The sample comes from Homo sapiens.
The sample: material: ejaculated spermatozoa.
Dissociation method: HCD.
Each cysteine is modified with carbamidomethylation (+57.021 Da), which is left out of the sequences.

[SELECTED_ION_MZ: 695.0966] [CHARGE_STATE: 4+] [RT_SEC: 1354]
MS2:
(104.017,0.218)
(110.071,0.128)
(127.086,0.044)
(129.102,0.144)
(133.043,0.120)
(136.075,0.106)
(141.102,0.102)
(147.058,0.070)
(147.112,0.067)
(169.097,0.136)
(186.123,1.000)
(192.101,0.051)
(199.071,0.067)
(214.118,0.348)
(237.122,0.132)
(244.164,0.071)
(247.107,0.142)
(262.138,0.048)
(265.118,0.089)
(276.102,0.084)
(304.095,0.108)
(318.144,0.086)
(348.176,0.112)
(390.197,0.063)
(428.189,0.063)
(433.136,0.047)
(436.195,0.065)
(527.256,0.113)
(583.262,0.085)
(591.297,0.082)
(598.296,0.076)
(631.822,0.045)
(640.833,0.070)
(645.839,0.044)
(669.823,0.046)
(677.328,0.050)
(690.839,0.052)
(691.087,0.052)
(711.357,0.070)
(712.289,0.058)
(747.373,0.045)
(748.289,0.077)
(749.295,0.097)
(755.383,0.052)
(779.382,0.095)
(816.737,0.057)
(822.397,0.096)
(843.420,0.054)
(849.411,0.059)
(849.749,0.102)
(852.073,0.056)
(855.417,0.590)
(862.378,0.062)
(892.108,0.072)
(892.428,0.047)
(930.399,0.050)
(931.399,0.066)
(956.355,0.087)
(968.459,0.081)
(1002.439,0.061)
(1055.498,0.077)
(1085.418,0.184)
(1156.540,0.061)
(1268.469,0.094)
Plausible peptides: {"NVVEVREEHSSKVQTSLCPAHQDK": "99%"}
Mods: only the fixed ones
Monoisotopic mass: 2776.3562 Da
Error: +0.4 ppm
Organism: Homo sapiens
Precursor neutral mass: 2776.357 Da
Labelled peaks: {"110.071": "Imm-H", "129.102": "y1-H2O", "133.043": "Imm-C(cam)", "141.102": "internal PA-CO", "147.112": "y1", "169.097": "internal PA", "186.123": "a2", "214.118": "b2", "262.138": "y2", "348.176": "y6^2", "390.197": "y3", "428.189": "y7^2", "527.256": "y4", "598.296": "y5", "677.328": "y6-H2O", "690.839": "prec-NH3^4", "691.087": "prec-NH3^4 iso1", "747.373": "y13-H2O^2", "779.382": "y20^3", "822.397": "y21^3", "843.420": "y15^2", "855.417": "y22^3", "968.459": "y8", "1055.498": "y9", "1156.540": "y10"}